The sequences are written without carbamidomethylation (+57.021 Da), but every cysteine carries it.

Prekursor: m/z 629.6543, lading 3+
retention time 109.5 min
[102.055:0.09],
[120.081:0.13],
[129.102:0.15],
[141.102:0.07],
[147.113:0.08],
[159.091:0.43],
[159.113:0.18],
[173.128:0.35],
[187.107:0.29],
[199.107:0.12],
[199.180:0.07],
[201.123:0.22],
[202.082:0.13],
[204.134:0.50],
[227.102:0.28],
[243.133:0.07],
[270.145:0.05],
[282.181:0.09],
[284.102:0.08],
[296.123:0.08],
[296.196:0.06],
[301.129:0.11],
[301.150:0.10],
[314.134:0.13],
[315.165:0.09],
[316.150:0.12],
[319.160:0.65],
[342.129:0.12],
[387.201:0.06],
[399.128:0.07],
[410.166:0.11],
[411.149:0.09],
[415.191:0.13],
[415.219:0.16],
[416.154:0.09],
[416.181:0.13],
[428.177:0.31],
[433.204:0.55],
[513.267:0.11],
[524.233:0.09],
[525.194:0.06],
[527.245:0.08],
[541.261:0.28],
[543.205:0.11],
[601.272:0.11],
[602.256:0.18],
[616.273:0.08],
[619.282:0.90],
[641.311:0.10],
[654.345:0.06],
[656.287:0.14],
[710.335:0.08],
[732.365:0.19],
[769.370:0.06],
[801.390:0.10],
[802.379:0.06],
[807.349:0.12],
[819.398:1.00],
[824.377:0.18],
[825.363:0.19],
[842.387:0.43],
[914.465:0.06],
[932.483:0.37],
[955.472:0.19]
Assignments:
| m/z | ion |
|---|---|
| 147.113 | y1 |
| 204.134 | y2 |
| 319.160 | y3 |
| 433.204 | y4 |
| 619.282 | y5 |
| 732.365 | y6 |
| 819.398 | y7 |
| 932.483 | y8 |
| 187.107 | b2 |
| 415.219 | b4 |
| 641.311 | b6 |
| 842.387 | b8 |
| 955.472 | b9 |
| 129.102 | y1-H2O |
| 301.150 | y3-H2O |
| 415.191 | y4-H2O |
| 416.181 | y4-NH3 |
| 602.256 | y5-NH3 |
| 801.390 | y7-H2O |
| 802.379 | y7-NH3 |
| 914.465 | y8-H2O |
| 282.181 | b3-H2O |
| 710.335 | b7-H2O |
| 824.377 | b8-H2O |
| 825.363 | b8-NH3 |
| 159.113 | a2 |
| 173.128 | internal-SI-CO |
| 199.107 | internal-PE-CO |
| 201.123 | internal-SI |
| 202.082 | internal-SN |
| 227.102 | internal-PE |
| 296.123 | internal-PES-H2O |
| 301.129 | internal-WN |
| 314.134 | internal-PES |
| 315.165 | internal-SNI |
| 316.150 | internal-SID |
| 342.129 | internal-DPE |
| 387.201 | internal-SIW |
| 416.154 | internal-WNN[Deamidated] |
| 428.177 | internal-PESN |
| 541.261 | internal-PESNI |
| 654.345 | internal-PESNII |
| 102.055 | imm. E |
| 159.091 | imm. W |
Peptide call: VSIDPESNIISIWNN[Deamidated]GK
Estimated confidence: 99%
PTMs: deamidation on N15
Molecular formula: C83H131N21O29
Theoretical neutral mass: 1885.9422 Da
Precursor error: -0.6 ppm
Matched intensity: 85%
Bond coverage: 12 of 16
Stretches of unproven order: V1-S2, I3-D4, P5-E6, S7-N8

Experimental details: The sample originates from Homo sapiens. Conditions of this sample: material: T lymphocyte nuclei; extract: TiO2 phosphopeptide enrichment; silac mix: resting vs IL-2 stimulated 5 min. Digest: trypsin. How were the ions fragmented? By HCD.